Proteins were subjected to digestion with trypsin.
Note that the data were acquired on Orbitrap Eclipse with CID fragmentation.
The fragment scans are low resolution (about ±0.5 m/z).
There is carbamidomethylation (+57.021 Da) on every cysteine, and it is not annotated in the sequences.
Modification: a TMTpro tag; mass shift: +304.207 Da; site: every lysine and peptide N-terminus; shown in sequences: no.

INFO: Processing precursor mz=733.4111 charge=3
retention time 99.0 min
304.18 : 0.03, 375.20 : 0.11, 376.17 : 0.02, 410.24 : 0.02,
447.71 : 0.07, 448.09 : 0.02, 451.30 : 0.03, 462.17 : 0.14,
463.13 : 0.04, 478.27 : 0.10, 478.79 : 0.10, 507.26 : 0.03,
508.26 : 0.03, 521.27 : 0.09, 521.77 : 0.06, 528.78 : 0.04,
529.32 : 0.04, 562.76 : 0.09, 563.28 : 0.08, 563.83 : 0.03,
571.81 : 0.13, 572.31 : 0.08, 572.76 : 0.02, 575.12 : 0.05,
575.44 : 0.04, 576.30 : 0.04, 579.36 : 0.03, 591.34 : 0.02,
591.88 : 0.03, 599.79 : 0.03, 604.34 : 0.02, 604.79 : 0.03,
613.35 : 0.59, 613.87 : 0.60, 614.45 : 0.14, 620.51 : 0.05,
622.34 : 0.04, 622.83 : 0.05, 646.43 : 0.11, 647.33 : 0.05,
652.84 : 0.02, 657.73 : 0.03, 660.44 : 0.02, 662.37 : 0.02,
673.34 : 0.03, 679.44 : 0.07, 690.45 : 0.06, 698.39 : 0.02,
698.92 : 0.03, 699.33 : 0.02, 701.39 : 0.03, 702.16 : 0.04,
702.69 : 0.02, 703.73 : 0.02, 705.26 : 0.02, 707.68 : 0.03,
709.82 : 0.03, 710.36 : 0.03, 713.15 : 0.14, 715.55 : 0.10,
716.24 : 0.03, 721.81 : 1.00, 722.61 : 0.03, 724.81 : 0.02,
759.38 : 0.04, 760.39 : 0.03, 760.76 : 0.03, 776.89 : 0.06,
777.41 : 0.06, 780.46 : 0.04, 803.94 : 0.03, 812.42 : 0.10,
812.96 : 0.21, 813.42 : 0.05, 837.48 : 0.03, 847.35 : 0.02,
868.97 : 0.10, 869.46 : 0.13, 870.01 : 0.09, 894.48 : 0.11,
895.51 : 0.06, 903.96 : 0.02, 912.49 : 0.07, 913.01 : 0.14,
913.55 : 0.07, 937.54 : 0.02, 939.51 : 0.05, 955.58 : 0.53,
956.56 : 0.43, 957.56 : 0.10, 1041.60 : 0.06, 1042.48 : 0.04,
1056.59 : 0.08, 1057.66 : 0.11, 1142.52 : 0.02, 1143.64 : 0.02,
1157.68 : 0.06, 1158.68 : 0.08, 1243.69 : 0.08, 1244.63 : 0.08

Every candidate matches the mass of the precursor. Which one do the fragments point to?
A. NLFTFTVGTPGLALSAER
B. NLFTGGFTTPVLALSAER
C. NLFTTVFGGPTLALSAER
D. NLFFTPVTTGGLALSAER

B, that is, NLFTGGFTTPVLALSAER. Matching the b and y ions to the spectrum gives 12 for A, 21 for B, 13 for C and 8 for D.

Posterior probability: 99%
Peak identities: 304.18 y2, 375.20 y3, 376.17 y3 iso1, 462.17 y4, 463.13 y4 iso1, 478.27 y9(2+), 521.27 b7(2+), 528.78 y10(2+), 571.81 b8(2+), 579.36 y11(2+), 613.35 b9-H2O(2+), 646.43 y6, 647.33 y6 iso1, 652.84 y12(2+), 679.44 b3, 759.38 y7, 780.46 b4, 812.42 b13(2+), 837.48 b5, 869.46 b14(2+), 894.48 b6, 895.51 b6 iso1, 913.01 b15(2+), 937.54 y9-H2O, 955.58 y9, 1041.60 b7, 1042.48 b7 iso1, 1056.59 y10, 1142.52 b8, 1157.68 y11, 1243.69 b9, 1244.63 b9 iso1